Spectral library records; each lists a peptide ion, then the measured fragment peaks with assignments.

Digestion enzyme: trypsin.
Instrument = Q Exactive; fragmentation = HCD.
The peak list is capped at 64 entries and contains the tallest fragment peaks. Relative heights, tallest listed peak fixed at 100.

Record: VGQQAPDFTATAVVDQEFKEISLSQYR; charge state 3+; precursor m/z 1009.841
240.0962,3%;257.1237,6% internal QQ;282.1436,3%;285.1549,14% b3;297.1183,4%;
299.1705,4%;302.1813,7%;311.1347,3%;314.1449,9% internal GQQ;339.1646,3%;
356.1913,7%;368.1563,4%;373.2184,5%;385.1810,11% internal GQQA;396.1882,3% b4-NH3;
413.2158,9% b4;422.2021,4%;439.2291,10%;450.1981,4%;456.2547,5% a5;
466.2399,7% y3;467.2242,11% b5-NH3;484.2499,29% b5;553.2703,4% y4;686.3109,4%;
704.3172,3%;753.3881,9% y6;803.3909,4%;848.7549,3%;866.4711,5% y7;
871.4397,2% y14++;871.9380,3% y14++ 13C;909.4560,3%;952.1411,5%;956.9991,3%;
995.5119,6% y8;1004.1708,3% parent-NH3+++;1007.0159,5% y17++;1017.4826,3%;1042.5392,7% y18++;
1072.5808,3%;1093.0608,7% y19++;1093.5585,10% y19++ 13C;1123.6083,3% y9;1166.5924,7% y20++;
1224.1052,3% y21++;1224.6019,7% y21++ 13C;1263.6353,3% y22-H2O++;1264.1257,6% y22-NH3++;1270.6754,4% y10;
1272.6421,100% y22++;1274.6018,11%;1299.6593,2%;1308.1594,24% y23++;1363.6707,6% y24-NH3++;
1372.1781,5% y24++;1399.7272,3% y11;1527.7798,7% y12;1642.8015,7% y13;1741.8702,8% y14;
1840.9547,4% y15;1841.9375,5%;1911.9685,3% y16;1913.0005,3%
Est. probability: 0.99

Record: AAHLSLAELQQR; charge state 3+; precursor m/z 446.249
96.8203,14%;101.0713,17% immonium Q;102.0553,36% immonium E;110.0715,29% immonium H;120.0809,49%;
129.1022,42%;130.0865,12%;136.0757,30%;143.1179,30%;145.0972,9%;
147.1127,36%;157.1334,18%;158.0927,13% y1-NH3;159.0763,10%;159.1126,12%;
173.0925,9%;173.1278,13%;175.1188,100% y1;183.1486,11%;185.1284,19%;
187.0717,9%;197.1284,17%;199.1805,17%;201.0863,9%;201.1231,21%;
204.1341,12%;214.1544,21%;215.1388,10%;242.1492,15%;254.1500,14%;
260.1967,49%;271.1761,26%;280.1408,21% b3;283.1762,9%;288.2028,14%;
303.1772,33% y2;307.6862,17%;347.6794,9%;359.0278,15%;360.0286,45%;
361.0258,23%;393.2247,15% b4;405.7258,13%;411.2332,9%;414.2077,17% y3-NH3;
428.2624,43%;429.2466,35% y7++;431.2364,72% y3;437.2231,9%;460.2110,12%;
462.2558,18%;480.2577,24% b5;482.2838,8%;497.7893,13%;544.3208,57% y4;
553.3715,16%;575.3310,21% b6-H2O;593.3416,23% b6;610.3937,16%;655.3524,16% y5-H2O;
664.3838,28% b7;673.3619,34% y5;694.3504,10%;793.4226,30% b8
Est. probability: 0.99

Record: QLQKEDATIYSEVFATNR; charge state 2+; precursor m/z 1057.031
175.1187,4% y1;197.1282,2%;214.1547,3% a2;224.1388,2% b2-H2O;239.1505,2%;
240.1338,3%;242.1493,4% b2;257.1605,2% internal QK;289.1620,2% y2;352.1970,3% b3-H2O;
353.1801,3% b3-NH3;370.2070,4% b3;390.2083,3% y3;461.2456,6% y4;548.2594,5%;
592.3116,2%;608.3142,8% y5;609.3262,3%;610.3192,6% b5-NH3;627.3466,3% b5;
707.3859,4% y6;724.3646,3% b6-H2O;725.3466,5% b6-NH3;734.3412,4%;742.3693,3% b6;
789.3713,2%;796.3850,3% b7-NH3;813.4111,3% b7;833.4106,4%;836.4200,4% y7;
872.4262,7% y15++;875.4453,3%;890.4271,2%;897.4268,2% b8-NH3;914.4501,2% b8;
923.4551,10% y8;927.4520,3% y16-H2O++;927.9484,6% y16-NH3++;936.4577,6% y16++;992.5024,3%;
1009.5176,2% b9-H2O;1010.5221,3% b9-NH3;1021.4722,2%;1024.4974,20%;1027.5398,4% b9;
1028.5275,2%;1039.0265,2%;1039.5076,9%;1047.5206,2%;1048.0278,39% parent-H2O++;
1048.5212,100% parent-NH3++;1086.5188,22% y9;1173.5770,2% b10-NH3;1190.5966,2% b10;1199.6050,9% y10;
1237.5479,2%;1300.6521,11% y11;1371.6885,9% y12;1433.7578,21%;1486.7123,12% y13;
1564.7277,2%;1615.7594,14% y14;1743.8491,6% y15;1871.9312,2%
Est. probability: 0.99

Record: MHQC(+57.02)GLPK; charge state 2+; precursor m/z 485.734
70.0660,67% immonium P;72.0816,20%;74.0608,22%;84.0451,17% immonium Q-NH3;84.0814,49% immonium K-NH3;
86.0970,71% immonium L/I;89.0714,14%;96.8194,22%;101.0714,44% immonium Q;102.0553,12%;
102.0919,24%;104.0532,22% immonium M;110.0716,43% immonium H;112.0872,10%;115.0867,19%;
127.0864,13%;129.1024,72% y1-H2O;130.0862,18% y1-NH3;143.1180,22%;147.1128,29% y1;
158.0918,15%;166.0609,20%;175.1192,61%;183.0762,13%;184.1695,46%;
186.1236,9%;200.1033,22%;215.1390,6%;226.1544,23% y2-H2O;241.1113,15% a2;
243.1333,10%;244.1655,100% y2;252.0794,21%;255.1451,57%;269.1058,66% b2;
272.1720,20%;302.1964,11%;345.2248,17%;350.1819,29%;380.2050,6%;
385.6985,19%;397.1663,13% b3;402.6964,6%;416.2597,10%;420.2131,91% y7++;
433.7367,10%;440.8888,6%;449.2106,11%;459.2014,11% internal QC(+57.02)GL;476.2413,16%;
477.2634,69%;478.2476,14%;505.2701,11%;558.3347,6%;562.2916,37%;
596.2621,11%;599.3135,11%;614.2141,12% b5;685.3306,14% y6-NH3;699.3140,12%;
702.3621,30% y6;727.2958,22% b6;770.3854,15%;839.4152,6% y7
Est. probability: 0.99